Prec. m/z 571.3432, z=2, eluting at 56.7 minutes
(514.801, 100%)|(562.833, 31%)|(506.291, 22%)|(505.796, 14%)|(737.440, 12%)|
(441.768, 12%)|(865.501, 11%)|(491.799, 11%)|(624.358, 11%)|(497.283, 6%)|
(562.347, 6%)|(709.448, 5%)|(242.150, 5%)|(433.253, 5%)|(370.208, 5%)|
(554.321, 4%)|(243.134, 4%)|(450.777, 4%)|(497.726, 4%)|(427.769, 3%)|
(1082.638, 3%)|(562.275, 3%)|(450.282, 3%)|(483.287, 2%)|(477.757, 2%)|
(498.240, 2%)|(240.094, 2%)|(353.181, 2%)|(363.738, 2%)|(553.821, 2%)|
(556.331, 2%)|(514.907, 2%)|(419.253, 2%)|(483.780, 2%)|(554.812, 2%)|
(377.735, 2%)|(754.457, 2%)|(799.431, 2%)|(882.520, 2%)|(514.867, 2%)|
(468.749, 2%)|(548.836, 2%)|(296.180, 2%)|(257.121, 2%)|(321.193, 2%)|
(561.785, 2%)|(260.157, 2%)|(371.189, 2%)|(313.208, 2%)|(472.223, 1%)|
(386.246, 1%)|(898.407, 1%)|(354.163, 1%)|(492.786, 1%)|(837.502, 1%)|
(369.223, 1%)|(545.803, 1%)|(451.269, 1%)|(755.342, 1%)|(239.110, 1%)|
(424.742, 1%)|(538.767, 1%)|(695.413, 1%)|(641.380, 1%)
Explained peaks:
* 242.150 = y2-H2O
* 243.134 = y2-NH3
* 260.157 = y2
* 296.180 = b2-NH3
* 313.208 = b2
* 321.193 = b5^2+
* 369.223 = b6-NH3^2+
* 370.208 = y3-H2O
* 371.189 = y3-NH3
* 377.735 = b6^2+
* 433.253 = b7-NH3^2+
* 441.768 = b7^2+
* 483.287 = y4-H2O
* 497.283 = b8-NH3^2+
* 505.796 = b8^2+
* 562.833 = precursor-NH3^2+
* 624.358 = b5-NH3
* 641.380 = b5
* 737.440 = b6-NH3
* 754.457 = b6
* 865.501 = b7-NH3
* 882.520 = b7
ID: RRISQIQQL
Confidence: 99%
Alternative assignments: none close
Chemical formula: C48H88N18O14
Calculated mass: 1140.6727 Da
Precursor mass error: -0.8 ppm
Intensity explained: 38%
Bond coverage: 5 of 8
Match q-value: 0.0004
Protein match: RNA helicase aquarius (AQR, O60306)
Measured neutral mass: 1140.672 Da

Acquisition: Sample species: Homo sapiens. Conditions of this sample: material: peripheral blood mononuclear cells; clinical group: acute myeloid leukemia; extract: HLA-bound peptides (immunoprecipitation). No protease digestion was performed before the peptides were measured. Precursors were fragmented using CID.